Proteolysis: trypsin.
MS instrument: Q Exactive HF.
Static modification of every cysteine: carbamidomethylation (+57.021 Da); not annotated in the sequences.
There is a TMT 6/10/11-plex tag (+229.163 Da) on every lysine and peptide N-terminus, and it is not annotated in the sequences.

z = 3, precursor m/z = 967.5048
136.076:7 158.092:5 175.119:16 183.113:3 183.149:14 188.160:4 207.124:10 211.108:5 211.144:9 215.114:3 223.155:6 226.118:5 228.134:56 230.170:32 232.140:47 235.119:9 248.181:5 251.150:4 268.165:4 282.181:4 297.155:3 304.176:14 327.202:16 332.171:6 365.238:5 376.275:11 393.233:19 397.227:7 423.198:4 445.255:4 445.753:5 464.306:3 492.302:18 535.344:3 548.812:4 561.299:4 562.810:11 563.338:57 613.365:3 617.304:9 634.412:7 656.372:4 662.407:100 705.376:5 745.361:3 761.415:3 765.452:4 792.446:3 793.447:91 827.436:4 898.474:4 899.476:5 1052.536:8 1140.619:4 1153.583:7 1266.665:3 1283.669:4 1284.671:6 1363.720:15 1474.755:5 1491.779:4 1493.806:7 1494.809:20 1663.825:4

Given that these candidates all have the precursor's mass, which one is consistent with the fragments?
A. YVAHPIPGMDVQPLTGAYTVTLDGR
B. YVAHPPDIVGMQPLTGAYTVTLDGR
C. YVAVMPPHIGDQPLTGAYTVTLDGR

Chosen: C (YVAVMPPHIGDQPLTGAYTVTLDGR). The b and y ions that match come to 13 for A, 13 for B and 17 for C.

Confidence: 0.90
Identified fragments: 136.076 = immonium Y, 158.092 = y1-NH3, 175.119 = y1, 183.149 = internal PL-CO, 207.124 = internal PH-CO, 211.144 = internal PL, 215.114 = y2-NH3, 223.155 = internal HI-CO, 226.118 = internal QP, 230.170 = intact tag, 232.140 = y2, 235.119 = internal PH, 251.150 = internal HI, 332.171 = internal PPH, 365.238 = a1, 393.233 = b1, 423.198 = internal HIGD, 445.255 = internal PPHI, 464.306 = a2, 492.302 = b2, 535.344 = a3, 561.299 = y5, 562.810 = b8²⁺, 563.338 = b3, 617.304 = internal PPHIGD, 634.412 = a4, 662.407 = b4, 705.376 = b11²⁺, 761.415 = y7, 765.452 = a5, 793.447 = b5, 1052.536 = y10, 1153.583 = y11, 1266.665 = y12, 1363.720 = y13, 1474.755 = y14-NH3, 1491.779 = y14, 1663.825 = y16